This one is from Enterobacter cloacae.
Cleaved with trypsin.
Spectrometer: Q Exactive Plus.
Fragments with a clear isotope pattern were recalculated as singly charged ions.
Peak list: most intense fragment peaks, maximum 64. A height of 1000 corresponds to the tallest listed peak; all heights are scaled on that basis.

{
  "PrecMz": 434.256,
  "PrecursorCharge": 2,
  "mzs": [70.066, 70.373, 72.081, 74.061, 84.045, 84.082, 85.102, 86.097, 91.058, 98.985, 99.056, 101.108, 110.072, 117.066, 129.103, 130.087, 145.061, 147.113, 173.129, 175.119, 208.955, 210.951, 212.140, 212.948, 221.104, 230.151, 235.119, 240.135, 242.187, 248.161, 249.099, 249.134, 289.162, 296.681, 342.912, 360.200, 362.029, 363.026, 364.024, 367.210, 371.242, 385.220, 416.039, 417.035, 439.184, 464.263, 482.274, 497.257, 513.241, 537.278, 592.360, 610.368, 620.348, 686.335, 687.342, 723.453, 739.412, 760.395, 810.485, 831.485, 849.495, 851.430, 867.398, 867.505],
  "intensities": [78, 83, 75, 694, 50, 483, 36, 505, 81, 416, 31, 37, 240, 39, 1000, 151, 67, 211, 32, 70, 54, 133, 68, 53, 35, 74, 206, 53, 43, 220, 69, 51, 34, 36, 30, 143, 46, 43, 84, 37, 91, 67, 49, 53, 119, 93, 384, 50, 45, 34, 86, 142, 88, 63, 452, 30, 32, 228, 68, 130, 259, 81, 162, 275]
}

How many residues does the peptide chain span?
8 residues.

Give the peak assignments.
imm P: 70.066
imm T: 74.061
imm K-17: 84.082
imm L/I: 86.097
imm K: 101.108
imm H: 110.072
a2: 117.066
y1-18: 129.103
y1-17: 130.087
b2: 145.061
y1: 147.113
a3: 230.151
b3-18: 240.135
y2: 248.161
y5-18(2+): 296.681
y3-18: 367.210
y3: 385.220
y4-18: 464.263
y4: 482.274
y5-18: 592.360
y5: 610.368
b6: 620.348
y6: 723.453
y7: 810.485
precursor: 867.505

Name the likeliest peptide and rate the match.
GSIKPHTK
Match confidence: 0.99
Could also be: nothing close